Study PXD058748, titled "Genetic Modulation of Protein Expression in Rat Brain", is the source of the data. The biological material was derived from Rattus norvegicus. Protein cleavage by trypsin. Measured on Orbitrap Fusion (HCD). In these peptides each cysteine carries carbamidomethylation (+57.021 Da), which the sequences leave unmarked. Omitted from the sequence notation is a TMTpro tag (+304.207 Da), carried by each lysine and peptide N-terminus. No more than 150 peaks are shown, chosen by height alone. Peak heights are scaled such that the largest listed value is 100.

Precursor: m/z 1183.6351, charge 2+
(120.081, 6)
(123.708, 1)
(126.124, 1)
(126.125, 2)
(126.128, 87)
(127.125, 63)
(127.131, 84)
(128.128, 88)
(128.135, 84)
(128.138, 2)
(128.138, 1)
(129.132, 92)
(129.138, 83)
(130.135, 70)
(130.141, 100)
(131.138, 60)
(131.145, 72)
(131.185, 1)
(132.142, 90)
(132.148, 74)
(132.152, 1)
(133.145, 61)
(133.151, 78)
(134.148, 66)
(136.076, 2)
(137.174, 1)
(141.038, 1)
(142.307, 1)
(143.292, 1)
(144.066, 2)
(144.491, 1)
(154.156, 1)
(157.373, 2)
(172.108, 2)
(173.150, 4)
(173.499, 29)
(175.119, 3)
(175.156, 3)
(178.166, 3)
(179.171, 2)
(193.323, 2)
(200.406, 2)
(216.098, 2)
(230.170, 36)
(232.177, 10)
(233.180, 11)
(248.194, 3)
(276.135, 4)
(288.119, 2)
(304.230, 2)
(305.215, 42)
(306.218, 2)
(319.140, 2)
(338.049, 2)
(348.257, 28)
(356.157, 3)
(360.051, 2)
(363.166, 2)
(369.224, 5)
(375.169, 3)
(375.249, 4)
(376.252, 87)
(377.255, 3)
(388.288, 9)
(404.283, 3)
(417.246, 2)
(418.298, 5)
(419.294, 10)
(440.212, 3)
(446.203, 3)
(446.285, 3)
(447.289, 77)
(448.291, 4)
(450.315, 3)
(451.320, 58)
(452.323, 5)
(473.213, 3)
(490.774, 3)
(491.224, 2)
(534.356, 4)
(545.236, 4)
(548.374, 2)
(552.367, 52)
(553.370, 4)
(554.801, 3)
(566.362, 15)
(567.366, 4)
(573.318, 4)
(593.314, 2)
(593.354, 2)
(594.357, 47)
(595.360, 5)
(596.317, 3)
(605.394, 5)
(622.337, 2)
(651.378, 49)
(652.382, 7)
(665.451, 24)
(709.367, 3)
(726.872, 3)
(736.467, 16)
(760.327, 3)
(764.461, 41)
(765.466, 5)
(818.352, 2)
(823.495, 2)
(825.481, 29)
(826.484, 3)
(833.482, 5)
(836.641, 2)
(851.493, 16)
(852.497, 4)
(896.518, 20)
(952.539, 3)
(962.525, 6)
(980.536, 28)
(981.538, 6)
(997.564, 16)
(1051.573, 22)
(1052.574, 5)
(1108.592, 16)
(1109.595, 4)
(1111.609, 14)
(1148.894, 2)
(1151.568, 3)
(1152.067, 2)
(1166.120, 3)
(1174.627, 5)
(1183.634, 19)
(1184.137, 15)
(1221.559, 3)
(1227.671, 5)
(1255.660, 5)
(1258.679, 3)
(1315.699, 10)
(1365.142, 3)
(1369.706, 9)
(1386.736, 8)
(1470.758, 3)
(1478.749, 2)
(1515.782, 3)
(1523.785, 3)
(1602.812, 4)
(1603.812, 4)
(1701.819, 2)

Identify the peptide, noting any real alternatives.
AAFGLSEAGFNTACLTK
Estimated confidence: 0.99

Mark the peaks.
451.32,y1
552.37,y2
665.45,y3
825.48,y4
896.52,y5
997.56,y6
1111.61,y7
1258.68,y8
1315.70,y9
1386.74,y10
1515.78,y11
1602.81,y12
376.25,b1
447.29,b2
594.36,b3
651.38,b4
764.46,b5
851.49,b6
980.54,b7
1051.57,b8
1108.59,b9
1255.66,b10
1369.71,b11
1470.76,b12
1701.82,b14
534.36,y2-18
833.48,b6-18
962.53,b7-18
1523.79,b13-18
348.26,a1
419.29,a2
566.36,a3
736.47,a5
823.50,a6
952.54,a7
1227.67,a10
1174.63,p-18^2
1183.63,p^2
216.10,int. NT
276.14,int. AFG
288.12,int. SEA
319.14,int. GFN
363.17,int. FNT
375.17,int. CLT
120.08,imm F
305.22,intact tag
126.12,reporter
126.13,reporter
126.13,reporter
127.13,reporter
127.13,reporter
128.13,reporter
128.14,reporter
128.14,reporter
128.14,reporter
129.13,reporter
129.14,reporter
130.14,reporter
130.14,reporter
131.14,reporter
131.15,reporter
132.14,reporter
132.15,reporter
132.15,reporter
133.15,reporter
133.15,reporter
134.15,reporter
306.22,intact tag iso1
377.26,b1 iso1
448.29,b2 iso1
452.32,y1 iso1
553.37,y2 iso1
567.37,a3 iso1
595.36,b3 iso1
652.38,b4 iso1
765.47,b5 iso1
826.48,y4 iso1
852.50,b6 iso1
981.54,b7 iso1
1052.57,b8 iso1
1109.60,b9 iso1
1184.14,p^2 iso1
1603.81,y12 iso1